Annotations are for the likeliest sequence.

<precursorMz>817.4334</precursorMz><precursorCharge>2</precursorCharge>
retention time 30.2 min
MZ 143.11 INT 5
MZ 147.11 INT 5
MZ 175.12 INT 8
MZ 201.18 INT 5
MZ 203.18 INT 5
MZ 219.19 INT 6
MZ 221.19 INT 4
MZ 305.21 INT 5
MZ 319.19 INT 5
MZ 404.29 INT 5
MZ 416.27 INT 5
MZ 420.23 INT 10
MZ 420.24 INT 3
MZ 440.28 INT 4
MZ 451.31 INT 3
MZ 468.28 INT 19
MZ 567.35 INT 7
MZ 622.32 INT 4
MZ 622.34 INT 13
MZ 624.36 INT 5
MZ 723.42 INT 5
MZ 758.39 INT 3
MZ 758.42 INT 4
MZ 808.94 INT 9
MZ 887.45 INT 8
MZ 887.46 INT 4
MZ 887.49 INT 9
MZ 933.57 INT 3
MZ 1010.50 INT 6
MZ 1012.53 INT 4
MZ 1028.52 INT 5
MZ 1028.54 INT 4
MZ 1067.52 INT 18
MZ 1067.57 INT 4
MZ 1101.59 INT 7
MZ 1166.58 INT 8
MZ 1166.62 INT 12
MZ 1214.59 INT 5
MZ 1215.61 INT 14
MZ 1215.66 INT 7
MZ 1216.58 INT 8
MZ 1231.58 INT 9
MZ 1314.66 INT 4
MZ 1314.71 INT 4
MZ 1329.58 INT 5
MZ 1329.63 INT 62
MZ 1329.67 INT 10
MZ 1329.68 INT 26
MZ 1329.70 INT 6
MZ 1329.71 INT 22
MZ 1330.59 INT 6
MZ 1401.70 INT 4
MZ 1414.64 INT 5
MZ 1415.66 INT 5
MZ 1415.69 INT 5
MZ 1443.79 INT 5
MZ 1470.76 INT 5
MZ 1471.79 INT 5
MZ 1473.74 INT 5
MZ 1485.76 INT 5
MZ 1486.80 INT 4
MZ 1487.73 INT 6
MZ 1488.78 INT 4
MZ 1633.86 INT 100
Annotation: [(175.12, "y1"), (622.34, "y6"), (1010.50, "y10"), (1067.52, "y11"), (1166.58, "y12"), (468.28, "b1"), (567.35, "b2"), (624.36, "b3"), (723.42, "b4"), (1012.53, "b7"), (440.28, "a1")]
Plausible peptides:
  (+304.21)-YVGVSSDSVGGFR (99%)
Mass error: +6.6 ppm
Cleavages seen: 6 of 12
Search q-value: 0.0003
Protein match: ENTH domain-containing protein (CLINT1, A0ABI7WVI9)
Location: 159-171
Protein's organism: Felis catus
Measured neutral mass: 1632.852 Da
Residues whose order the peaks leave open: S5-D7, S8-F12

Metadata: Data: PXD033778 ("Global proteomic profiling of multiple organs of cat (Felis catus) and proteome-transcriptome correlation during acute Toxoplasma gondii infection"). The origin of the sample is Felis catus. Recorded for this sample: time: 7 days post-infection. Digestion protease: trypsin. Measured on TripleTOF 5600.